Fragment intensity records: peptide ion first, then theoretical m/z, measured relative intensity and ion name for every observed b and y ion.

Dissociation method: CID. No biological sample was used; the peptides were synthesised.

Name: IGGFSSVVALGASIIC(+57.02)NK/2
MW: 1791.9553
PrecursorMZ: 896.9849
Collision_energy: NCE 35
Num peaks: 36
261.156 2 y2
375.203 2 b4
421.186 17 y3
462.235 1 b5
488.268 1 y9++
534.270 20 y4
549.267 1 b6
573.321 1 y11++
622.855 2 y12++
647.354 12 y5
648.335 7 b7
666.371 1 y13++
709.887 1 y14++
734.387 22 y6
747.404 10 b8
783.421 4 y15++
805.424 23 y7
818.441 21 b9
840.443 5 y17++
862.445 100 y8
931.525 22 b10
975.529 36 y9
988.546 8 b11
1046.566 50 y10
1059.583 13 b12
1145.635 47 y11
1146.615 16 b13
1244.703 8 y12
1259.699 3 b14
1331.735 6 y13
1372.783 14 b15
1418.767 8 y14
1532.814 4 b16
1565.836 1 y15
1646.857 3 b17
1679.879 1 y17

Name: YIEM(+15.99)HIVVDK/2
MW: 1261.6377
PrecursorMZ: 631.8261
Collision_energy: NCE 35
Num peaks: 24
262.140 25 y2
277.155 22 b2
287.184 1 y5++
355.713 2 y6++
361.208 33 y3
402.191 1 b6++
406.197 9 b3
429.231 5 y7++
451.726 1 b7++
460.277 42 y4
493.752 32 y8++
550.294 34 y9++
553.233 7 b4
558.773 2 b9++
573.361 20 y5
690.292 14 b5
710.420 31 y6
803.376 38 b6
857.455 39 y7
902.444 53 b7
986.498 100 y8
1001.512 54 b8
1099.582 3 y9
1116.539 33 b9

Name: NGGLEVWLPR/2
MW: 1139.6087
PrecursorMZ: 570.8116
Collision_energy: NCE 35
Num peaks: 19
172.072 6 b2
175.119 5 y1
229.093 34 b3
272.172 68 y2
342.177 36 b4
385.256 66 y3
400.227 1 y6++
471.220 26 b5
485.279 7 y8++
513.790 5 y9++
571.335 1 y4
670.404 58 y5
756.367 30 b7
799.446 100 y6
869.452 31 b8
912.530 14 y7
966.504 2 b9
969.552 7 y8
1026.573 1 y9